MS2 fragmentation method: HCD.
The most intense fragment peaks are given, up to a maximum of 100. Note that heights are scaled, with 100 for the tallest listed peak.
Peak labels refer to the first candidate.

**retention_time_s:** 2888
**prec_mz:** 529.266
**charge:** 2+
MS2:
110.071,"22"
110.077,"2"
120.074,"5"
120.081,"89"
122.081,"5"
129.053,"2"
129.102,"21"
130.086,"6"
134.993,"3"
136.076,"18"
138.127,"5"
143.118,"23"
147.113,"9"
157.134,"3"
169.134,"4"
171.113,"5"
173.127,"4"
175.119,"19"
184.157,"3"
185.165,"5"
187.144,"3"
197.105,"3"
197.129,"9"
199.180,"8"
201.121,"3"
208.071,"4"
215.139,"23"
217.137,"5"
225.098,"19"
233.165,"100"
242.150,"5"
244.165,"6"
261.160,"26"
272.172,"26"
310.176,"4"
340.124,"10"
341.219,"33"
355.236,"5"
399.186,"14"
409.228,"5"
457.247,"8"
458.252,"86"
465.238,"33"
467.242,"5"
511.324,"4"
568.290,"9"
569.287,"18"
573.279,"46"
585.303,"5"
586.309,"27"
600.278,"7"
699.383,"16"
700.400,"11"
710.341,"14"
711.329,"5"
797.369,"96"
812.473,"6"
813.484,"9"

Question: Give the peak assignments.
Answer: y1 +R 175.119; y2 +P 272.172; y3 +W 458.252; y4 +D 573.279; y5 +H 710.341; y6 +S 797.369; y6^2+ 399.186; b2 +FL 261.160; b5 +SHD 600.278; b4-H2O 467.242; a2 233.165; internal-SH-CO 197.105; internal-SH 225.098; internal-SHD 340.124; Imm-H 110.071; Imm-F 120.081

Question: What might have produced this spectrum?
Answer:
1. FLSHDWPR [99%]

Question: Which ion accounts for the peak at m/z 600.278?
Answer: You are looking at b5 at m/z 600.278, which corresponds to the first 5 residues (FLSHD), charge 1+.

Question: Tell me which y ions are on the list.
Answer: y1, y2, y3, y4, y5 and y6.

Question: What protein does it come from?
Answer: Lariat debranching enzyme (DBR1, Q9UK59), residues 171 to 178.

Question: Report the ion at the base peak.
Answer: For m/z 233.165, the assignment is a2: the first 2 residues (FL), charge 1+, minus CO.